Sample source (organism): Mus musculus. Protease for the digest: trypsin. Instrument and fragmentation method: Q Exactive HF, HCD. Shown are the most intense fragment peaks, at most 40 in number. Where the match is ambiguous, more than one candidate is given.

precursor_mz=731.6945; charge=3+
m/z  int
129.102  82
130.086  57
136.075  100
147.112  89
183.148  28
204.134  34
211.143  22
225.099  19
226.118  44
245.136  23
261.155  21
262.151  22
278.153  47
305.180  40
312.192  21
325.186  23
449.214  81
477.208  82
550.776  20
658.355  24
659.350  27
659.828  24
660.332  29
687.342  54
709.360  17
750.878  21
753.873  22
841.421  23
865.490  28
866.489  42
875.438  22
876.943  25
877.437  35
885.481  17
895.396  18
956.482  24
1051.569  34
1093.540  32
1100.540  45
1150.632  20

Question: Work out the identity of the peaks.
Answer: 129.102 y1-H2O | 130.086 y1-NH3 | 136.075 imm. Y | 147.112 y1 | 183.148 internal PL-CO | 211.143 internal PL | 226.118 internal PQ | 278.153 y2 | 312.192 internal LPT | 325.186 internal PQV | 449.214 a4 | 477.208 b4 | 550.776 y9++ | 659.350 a6 | 659.828 b12++ | 660.332 internal PQVTYA | 687.342 b6 | 709.360 b13++ | 750.878 b14-H2O++ | 753.873 y13++ | 841.421 b15++ | 875.438 y7 | 876.943 b16++ | 877.437 b16++ isotope | 956.482 b9 | 1093.540 b10 | 1100.540 y9

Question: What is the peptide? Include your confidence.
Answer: (-17.03)-QLDHPLPTAHPQVTYAYMK (99%)

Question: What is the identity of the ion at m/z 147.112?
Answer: m/z 147.112 = y1; the last residue (K), charge 1+.